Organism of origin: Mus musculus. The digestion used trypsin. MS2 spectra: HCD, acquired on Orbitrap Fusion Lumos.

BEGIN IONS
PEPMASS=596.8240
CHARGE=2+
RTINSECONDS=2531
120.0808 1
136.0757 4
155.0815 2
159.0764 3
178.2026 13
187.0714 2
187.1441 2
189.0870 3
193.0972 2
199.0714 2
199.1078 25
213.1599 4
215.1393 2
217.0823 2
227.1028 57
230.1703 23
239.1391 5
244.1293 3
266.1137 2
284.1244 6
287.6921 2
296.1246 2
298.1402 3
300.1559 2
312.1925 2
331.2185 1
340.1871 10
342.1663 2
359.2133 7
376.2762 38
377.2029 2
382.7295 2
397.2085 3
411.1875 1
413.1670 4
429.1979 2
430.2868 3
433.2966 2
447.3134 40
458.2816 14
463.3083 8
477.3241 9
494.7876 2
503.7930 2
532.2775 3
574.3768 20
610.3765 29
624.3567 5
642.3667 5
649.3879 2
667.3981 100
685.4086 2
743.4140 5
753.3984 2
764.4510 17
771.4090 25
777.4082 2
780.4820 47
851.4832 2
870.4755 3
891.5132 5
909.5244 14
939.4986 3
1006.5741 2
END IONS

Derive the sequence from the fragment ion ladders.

The 2+ precursor at m/z 596.8240 corresponds to a neutral mass of 1191.633 Da.

Starting from water plus a proton (19.018), the y series reads from the C-terminus:
y1 376.2762: +357.2584 = K(+229.16)
y2 447.3134: +71.0372 = A
y3 610.3765: +163.0631 = Y
y4 667.3981: +57.0216 = G
y5 780.4820: +113.0839 = L/I
y6 909.5244: +129.0424 = E
y7 1006.5741: +97.0497 = P
End of the y ladder to MH+: 186.07 = perhaps W, or A + D, or E + G (order unknown)

b series (read from the N-terminus; start 1.007, a proton):
b ion 187.0714: +186.0641 = perhaps W, or A + D, or E + G (order unknown)
b ion 284.1244: +97.0530 = P
b ion 413.1670: +129.0426 = E

Putting the steps together: {186.0641}PELGYAK[TMT6plex]. This is not a full sequence. Leu and Ile weigh the same, so both are written L.

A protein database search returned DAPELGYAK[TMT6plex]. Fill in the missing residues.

186.0641: DA, 186.064 by calculation
Its calculated mass is 1191.634 Da, and the precursor gives 1191.633.

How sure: 0.99
Matched peaks:
376.2762  y1
447.3134  y2
610.3765  y3
667.3981  y4
780.4820  y5
909.5244  y6
1006.5741  y7
503.7930  y7 2+
187.0714  b2
284.1244  b3
413.1670  b4
430.2868  y2-NH3
649.3879  y4-H2O
891.5132  y6-H2O
494.7876  y7-H2O 2+
266.1137  b3-H2O
159.0764  a2
199.1078  int. PE-CO
227.1028  int. PE
298.1402  int. APE
300.1559  int. ELG
340.1871  int. PEL
397.2085  int. PELG
136.0757  imm(Y)
230.1703  whole tag